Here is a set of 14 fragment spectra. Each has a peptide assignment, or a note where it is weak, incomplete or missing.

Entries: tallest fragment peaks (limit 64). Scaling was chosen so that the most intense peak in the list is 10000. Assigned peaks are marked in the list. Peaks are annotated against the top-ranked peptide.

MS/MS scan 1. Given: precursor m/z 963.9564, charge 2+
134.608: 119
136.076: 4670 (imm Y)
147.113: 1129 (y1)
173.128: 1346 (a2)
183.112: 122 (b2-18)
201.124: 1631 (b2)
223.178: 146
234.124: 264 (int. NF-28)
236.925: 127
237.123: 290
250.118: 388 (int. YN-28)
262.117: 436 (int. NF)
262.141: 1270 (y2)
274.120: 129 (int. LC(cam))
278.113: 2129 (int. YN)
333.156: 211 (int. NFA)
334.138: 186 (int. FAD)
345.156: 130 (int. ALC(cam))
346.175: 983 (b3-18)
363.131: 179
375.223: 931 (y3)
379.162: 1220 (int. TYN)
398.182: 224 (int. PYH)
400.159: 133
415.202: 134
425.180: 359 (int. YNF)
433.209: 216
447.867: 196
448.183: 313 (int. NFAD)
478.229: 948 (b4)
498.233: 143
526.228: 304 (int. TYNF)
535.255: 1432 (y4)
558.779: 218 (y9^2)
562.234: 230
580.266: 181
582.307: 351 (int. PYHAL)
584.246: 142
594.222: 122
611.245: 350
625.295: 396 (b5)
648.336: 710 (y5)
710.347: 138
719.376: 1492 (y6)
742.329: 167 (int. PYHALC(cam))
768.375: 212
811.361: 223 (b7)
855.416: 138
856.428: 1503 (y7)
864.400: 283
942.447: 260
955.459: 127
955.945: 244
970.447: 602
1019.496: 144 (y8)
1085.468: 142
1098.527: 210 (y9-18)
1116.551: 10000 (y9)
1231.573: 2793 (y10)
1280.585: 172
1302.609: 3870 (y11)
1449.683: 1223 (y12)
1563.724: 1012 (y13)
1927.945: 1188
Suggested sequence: VTYNFADPYHALC(cam)LDK, probability 0.99
Formula: C88H127N21O26S
Precursor error: +0.0 ppm
Backbone bonds with an ion: 14 of 15

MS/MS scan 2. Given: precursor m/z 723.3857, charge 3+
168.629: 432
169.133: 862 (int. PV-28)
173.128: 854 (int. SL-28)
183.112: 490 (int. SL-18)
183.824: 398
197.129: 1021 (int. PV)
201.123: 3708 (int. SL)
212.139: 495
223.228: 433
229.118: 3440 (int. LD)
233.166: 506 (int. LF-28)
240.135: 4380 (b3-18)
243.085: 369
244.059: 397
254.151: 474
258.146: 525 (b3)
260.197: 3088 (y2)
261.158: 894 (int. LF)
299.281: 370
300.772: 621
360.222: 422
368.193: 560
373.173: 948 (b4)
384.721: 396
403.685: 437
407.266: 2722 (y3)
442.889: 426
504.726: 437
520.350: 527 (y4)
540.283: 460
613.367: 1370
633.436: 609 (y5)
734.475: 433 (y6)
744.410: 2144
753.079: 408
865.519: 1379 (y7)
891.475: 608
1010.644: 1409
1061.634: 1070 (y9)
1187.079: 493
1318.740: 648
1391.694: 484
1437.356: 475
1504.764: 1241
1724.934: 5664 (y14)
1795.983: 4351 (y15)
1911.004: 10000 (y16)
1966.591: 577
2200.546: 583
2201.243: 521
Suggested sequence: GSLDASEYRQPVMTLLFLK, probability 0.99
Formula: C98H158N24O29S
Precursor error: +0.3 ppm
Backbone bonds with an ion: 10 of 18

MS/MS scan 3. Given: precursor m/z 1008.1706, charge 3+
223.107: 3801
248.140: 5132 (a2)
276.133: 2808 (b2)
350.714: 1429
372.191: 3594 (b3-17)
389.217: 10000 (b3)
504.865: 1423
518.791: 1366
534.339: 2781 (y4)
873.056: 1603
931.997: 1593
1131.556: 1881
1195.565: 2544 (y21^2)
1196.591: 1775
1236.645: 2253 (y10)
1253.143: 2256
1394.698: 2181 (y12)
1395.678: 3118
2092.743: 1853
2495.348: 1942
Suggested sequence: QFLMLEATSLSYMISASQKDEDFLVR, probability 0.60

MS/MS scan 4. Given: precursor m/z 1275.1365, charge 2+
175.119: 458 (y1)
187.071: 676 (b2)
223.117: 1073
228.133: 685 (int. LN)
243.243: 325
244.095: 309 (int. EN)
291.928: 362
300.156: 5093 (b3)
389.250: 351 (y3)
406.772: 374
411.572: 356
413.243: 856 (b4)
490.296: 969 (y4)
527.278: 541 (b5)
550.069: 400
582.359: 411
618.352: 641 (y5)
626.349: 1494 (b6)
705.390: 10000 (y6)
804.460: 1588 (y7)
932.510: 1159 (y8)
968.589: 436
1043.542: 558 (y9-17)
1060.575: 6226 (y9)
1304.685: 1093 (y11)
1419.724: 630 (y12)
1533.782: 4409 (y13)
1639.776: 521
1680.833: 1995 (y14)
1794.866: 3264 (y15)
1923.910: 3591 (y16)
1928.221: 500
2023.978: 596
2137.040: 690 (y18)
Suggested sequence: DAILNVENFNDMIQQVSQTTLR, probability 0.99
Formula: C108H177N31O38S
Precursor error: -0.3 ppm
Backbone bonds with an ion: 18 of 21

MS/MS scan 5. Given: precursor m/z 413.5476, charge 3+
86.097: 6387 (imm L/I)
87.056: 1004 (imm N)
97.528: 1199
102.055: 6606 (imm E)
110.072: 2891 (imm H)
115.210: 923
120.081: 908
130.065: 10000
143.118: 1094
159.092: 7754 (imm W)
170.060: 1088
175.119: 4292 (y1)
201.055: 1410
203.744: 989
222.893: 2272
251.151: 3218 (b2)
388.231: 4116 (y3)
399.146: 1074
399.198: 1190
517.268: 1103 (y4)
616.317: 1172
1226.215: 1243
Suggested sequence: LHGLDWENVR, probability 0.90
Formula: C55H83N17O16
Precursor error: +0.5 ppm
Backbone bonds with an ion: 4 of 9

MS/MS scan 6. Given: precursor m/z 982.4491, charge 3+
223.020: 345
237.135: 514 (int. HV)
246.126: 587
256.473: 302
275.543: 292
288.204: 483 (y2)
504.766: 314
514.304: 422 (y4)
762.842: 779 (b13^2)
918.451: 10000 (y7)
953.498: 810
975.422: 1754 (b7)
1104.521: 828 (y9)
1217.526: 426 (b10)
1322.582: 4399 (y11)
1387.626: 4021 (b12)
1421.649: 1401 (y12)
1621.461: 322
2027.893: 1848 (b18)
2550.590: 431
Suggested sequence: REYTFYDGGQVAHVSMADPFC(cam)PEIR, probability 0.90
Formula: C130H189N35O40S2
Precursor error: -0.6 ppm
Backbone bonds with an ion: 9 of 24

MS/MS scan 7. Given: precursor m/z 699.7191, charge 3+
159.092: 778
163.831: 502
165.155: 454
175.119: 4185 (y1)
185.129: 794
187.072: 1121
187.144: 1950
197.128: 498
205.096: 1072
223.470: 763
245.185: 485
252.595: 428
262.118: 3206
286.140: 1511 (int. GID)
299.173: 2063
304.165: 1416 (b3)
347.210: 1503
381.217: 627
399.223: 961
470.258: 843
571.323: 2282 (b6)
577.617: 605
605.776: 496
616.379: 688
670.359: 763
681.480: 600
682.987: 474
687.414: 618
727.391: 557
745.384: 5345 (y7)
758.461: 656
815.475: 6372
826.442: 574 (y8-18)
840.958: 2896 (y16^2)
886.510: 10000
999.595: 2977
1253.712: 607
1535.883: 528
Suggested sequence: GVFIGPRIEGLNVGIDDAVR, probability 0.90
Formula: C93H153N27O28
Precursor error: -1.1 ppm
Backbone bonds with an ion: 5 of 19

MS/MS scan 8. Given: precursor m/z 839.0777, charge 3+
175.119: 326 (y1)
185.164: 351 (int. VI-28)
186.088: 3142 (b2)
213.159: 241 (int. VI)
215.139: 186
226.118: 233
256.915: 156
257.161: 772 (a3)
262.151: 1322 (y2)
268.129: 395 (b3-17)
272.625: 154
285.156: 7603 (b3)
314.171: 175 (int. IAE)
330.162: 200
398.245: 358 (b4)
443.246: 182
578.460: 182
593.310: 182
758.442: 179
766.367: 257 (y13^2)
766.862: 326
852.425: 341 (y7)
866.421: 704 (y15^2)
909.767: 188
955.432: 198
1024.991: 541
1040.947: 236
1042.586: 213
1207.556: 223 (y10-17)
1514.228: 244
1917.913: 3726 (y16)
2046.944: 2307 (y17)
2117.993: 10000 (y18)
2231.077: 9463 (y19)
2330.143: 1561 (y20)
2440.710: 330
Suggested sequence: NAVIAEWTVSGYTRDGEKFESR, probability 0.90
Formula: C110H167N31O37
Precursor error: -1.1 ppm
Backbone bonds with an ion: 10 of 21

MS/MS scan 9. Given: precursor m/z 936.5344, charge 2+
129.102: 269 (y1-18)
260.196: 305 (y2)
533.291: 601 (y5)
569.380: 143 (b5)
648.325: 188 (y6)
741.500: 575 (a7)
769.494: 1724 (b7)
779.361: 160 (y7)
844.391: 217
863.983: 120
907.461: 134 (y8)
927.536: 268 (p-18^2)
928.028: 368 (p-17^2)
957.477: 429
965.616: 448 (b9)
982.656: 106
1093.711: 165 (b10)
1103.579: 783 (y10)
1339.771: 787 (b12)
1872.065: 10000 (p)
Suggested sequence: RVLTVSIPVKMDSGEIK, probability 0.90
Formula: C82H146N22O25S
Precursor error: -0.4 ppm
Backbone bonds with an ion: 7 of 16

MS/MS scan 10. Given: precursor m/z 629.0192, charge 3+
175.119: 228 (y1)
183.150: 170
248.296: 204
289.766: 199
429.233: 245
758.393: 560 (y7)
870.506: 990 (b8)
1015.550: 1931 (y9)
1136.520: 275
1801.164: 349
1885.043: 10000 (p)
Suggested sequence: RLSVIATETRPVMQGAR, probability 0.60

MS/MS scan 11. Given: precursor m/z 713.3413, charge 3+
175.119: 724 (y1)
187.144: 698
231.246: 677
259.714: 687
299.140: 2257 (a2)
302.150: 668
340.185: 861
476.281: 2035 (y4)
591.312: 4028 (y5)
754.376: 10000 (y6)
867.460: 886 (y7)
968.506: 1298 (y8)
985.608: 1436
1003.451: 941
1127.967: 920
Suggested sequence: YYGASAWEIETLYDTLSR, probability 0.90
Formula: C98H140N22O32
Precursor error: +0.8 ppm
Backbone bonds with an ion: 6 of 17

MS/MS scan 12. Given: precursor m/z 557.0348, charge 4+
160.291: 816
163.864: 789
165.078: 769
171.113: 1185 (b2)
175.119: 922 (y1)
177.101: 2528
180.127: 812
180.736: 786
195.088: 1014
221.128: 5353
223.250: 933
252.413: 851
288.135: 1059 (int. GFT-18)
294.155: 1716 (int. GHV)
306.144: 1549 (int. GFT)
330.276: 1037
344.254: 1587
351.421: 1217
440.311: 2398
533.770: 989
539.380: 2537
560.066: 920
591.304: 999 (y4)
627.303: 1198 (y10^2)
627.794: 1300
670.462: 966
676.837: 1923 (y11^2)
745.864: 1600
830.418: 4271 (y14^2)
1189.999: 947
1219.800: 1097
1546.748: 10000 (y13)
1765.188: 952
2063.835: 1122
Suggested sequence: LGFTFLGHVVGYDIDMERR, probability 0.90
Formula: C101H153N27O28S
Precursor error: +0.1 ppm
Backbone bonds with an ion: 7 of 18

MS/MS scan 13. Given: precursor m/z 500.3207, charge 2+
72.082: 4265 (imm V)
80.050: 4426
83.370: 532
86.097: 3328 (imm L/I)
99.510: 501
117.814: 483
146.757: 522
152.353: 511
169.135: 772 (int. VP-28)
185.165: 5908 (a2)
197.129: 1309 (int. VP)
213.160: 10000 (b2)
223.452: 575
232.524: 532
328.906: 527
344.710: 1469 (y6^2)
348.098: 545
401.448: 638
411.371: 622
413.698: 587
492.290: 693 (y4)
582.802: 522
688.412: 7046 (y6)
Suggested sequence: VLVPVLFGR, probability 0.90
Formula: C49H82N12O10
Precursor error: -0.8 ppm
Backbone bonds with an ion: 3 of 8

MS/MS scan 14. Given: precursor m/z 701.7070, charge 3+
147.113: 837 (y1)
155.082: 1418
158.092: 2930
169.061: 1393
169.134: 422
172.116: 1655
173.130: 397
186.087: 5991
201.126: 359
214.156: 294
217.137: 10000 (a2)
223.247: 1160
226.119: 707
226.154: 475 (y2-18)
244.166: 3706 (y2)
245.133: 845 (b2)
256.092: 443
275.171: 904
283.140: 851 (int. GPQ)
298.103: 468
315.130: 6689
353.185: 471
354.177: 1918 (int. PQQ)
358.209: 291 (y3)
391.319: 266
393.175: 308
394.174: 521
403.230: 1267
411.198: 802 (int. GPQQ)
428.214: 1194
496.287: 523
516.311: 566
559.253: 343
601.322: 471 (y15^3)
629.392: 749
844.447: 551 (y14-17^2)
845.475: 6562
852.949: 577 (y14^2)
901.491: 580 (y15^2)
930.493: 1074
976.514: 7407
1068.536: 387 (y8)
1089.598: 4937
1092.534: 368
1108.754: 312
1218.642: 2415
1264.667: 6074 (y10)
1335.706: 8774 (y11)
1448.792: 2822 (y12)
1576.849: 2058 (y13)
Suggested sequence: MIGPQQIAPVIDRYYNPK, probability 0.99
Formula: C96H151N25O26S
Precursor error: +0.4 ppm
Backbone bonds with an ion: 11 of 17

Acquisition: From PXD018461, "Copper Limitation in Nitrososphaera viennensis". The origin of the sample is Nitrososphaera viennensis EN76. Biomass filtered, bead-beating lysis, TRIzol protein extraction, methanol/acetone wash, in-solution Lys-C/trypsin digestion, desalting; 0.5 µg peptides on EASY-Spray C18, label-free DDA HCD on Q Exactive Plus. The proteins had been digested by trypsin. Note that the instrument was Q Exactive Plus. Fragments with a clear isotope pattern were recalculated as singly charged ions.